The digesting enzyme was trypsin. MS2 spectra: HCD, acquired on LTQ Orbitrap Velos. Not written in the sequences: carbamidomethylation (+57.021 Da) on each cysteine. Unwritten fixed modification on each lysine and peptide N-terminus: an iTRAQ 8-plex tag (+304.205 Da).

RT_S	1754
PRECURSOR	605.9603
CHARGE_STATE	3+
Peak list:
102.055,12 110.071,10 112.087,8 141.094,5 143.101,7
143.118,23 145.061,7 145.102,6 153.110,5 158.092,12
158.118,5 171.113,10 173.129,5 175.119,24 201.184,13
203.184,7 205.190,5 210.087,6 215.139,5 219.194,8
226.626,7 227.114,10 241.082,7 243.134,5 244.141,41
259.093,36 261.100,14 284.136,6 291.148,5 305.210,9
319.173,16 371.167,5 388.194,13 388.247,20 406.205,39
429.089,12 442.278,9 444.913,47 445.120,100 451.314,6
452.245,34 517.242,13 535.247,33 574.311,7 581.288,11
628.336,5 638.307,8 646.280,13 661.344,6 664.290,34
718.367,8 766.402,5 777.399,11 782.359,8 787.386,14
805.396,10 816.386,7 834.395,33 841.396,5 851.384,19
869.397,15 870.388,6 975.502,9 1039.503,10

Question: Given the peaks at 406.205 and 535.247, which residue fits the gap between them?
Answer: The residue mass of glutamate (E) is 129.043, which matches the gap of 129.042.

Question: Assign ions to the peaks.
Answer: {"175.12": "y_1", "319.17": "y_3", "406.21": "y_4", "535.25": "y_5", "664.29": "y_6", "834.40": "y_8", "452.25": "b_1", "581.29": "b_2", "638.31": "b_3", "782.36": "b_5", "869.40": "b_6", "1039.50": "b_8", "158.09": "y_1-NH3", "244.14": "y_2-H2O", "388.19": "y_4-H2O", "517.24": "y_5-H2O", "646.28": "y_6-H2O", "816.39": "y_8-H2O", "574.31": "b_3-CH4SO", "661.34": "b_4-CH4SO", "718.37": "b_5-CH4SO", "805.40": "b_6-CH4SO", "851.38": "b_6-H2O", "975.50": "b_8-CH4SO", "841.40": "a_6", "143.12": "int LG-CO", "145.06": "int GS", "171.11": "int LG", "215.14": "int LE-CO", "241.08": "int EE-H2O", "243.13": "int LE", "259.09": "int EE", "102.06": "immonium E", "112.09": "immonium R-NH3", "305.21": "whole tag", "870.39": "b_6 isotope"}

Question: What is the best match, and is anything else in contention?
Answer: {"M[+15.9949]EGSGSLGLEESGSR": 0.99}

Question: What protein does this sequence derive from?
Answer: Nuclear inhibitor of protein phosphatase 1 (Ppp1r8, A0A0G2JWS4, Rattus norvegicus), residues 238 to 252.

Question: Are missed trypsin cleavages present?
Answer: Zero.

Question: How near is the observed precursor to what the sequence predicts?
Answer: The m/z calculates to 605.9614, so the error is -1.8 ppm.

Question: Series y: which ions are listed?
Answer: y1, y3, y4, y5, y6 and y8.